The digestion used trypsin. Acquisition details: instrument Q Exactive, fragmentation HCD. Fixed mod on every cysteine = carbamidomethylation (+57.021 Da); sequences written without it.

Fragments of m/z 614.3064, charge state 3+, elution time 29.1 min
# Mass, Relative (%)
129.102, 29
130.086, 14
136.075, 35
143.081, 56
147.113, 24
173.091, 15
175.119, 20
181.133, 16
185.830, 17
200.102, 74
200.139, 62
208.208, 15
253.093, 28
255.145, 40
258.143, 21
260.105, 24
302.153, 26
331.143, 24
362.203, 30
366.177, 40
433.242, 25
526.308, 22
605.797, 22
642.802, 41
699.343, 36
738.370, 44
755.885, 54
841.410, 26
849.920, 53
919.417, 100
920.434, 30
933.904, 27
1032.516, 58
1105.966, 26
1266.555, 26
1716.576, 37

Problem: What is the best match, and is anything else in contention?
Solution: AAGMLLDHIGYHEASQK - firm

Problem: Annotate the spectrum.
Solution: {"919.417": "y8", "200.102": "b3", "1032.516": "y9", "143.081": "b2", "755.885": "y13++", "849.920": "y15++", "642.802": "y11++", "366.177": "internal-LDH", "699.343": "y6", "136.075": "Imm-Y", "362.203": "y3", "129.102": "y1-H2O", "253.093": "internal-DH", "302.153": "internal-GML", "841.410": "y15-NH3++", "433.242": "y4", "331.143": "b4", "147.113": "y1", "260.105": "internal-AGM", "258.143": "y2-NH3", "173.091": "y3-NH3++", "130.086": "y1-NH3"}

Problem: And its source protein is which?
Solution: Dehydrogenase, isocitrate/isopropylmalate family (HMP0721_0767, E6MFI4, Pseudoramibacter alactolyticus), residues 340 to 356.

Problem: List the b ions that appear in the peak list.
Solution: b2, b3 and b4.

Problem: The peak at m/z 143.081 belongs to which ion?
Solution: m/z 143.081 is labelled b2, which refers to the first 2 residues (AA), charge 1+.